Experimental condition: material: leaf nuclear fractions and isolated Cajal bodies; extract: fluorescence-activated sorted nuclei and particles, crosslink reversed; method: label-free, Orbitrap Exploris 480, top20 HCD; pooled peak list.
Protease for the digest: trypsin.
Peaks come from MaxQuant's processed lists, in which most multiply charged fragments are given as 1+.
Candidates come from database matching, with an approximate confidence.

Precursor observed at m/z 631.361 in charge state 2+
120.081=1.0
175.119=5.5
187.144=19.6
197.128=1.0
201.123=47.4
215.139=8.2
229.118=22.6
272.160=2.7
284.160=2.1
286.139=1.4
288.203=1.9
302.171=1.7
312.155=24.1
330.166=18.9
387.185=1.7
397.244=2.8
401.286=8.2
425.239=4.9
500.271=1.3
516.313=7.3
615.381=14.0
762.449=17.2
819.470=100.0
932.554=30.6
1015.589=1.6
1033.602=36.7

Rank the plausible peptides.
DITLGFVDLLR
Confidence: 0.99

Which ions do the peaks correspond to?
120.08 (imm F) | 175.12 (y1) | 187.14 (IT-CO internal) | 197.13 (IT-H2O internal) | 201.12 (a2) | 215.14 (IT internal) | 229.12 (b2) | 272.16 (TLG internal) | 288.20 (y2) | 302.17 (a3) | 312.16 (b3-H2O) | 330.17 (b3) | 401.29 (y3) | 425.24 (b4-H2O) | 500.27 (b5) | 516.31 (y4) | 615.38 (y5) | 762.45 (y6) | 819.47 (y7) | 932.55 (y8) | 1015.59 (y9-H2O) | 1033.60 (y9)

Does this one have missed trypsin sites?
The peptide contains none.

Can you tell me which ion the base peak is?
The peak at m/z 819.470 is assigned to y7, which represents the last 7 residues (GFVDLLR), charge 1+.

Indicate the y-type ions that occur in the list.
y1, y2, y3, y4, y5, y6, y7, y8 and y9.

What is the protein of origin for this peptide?
Ribulose bisphosphate carboxylase large chain (rbcL, Q3C1J4, Nicotiana sylvestris), residues 340 to 350; the same sequence is also encoded elsewhere (other genes: 1).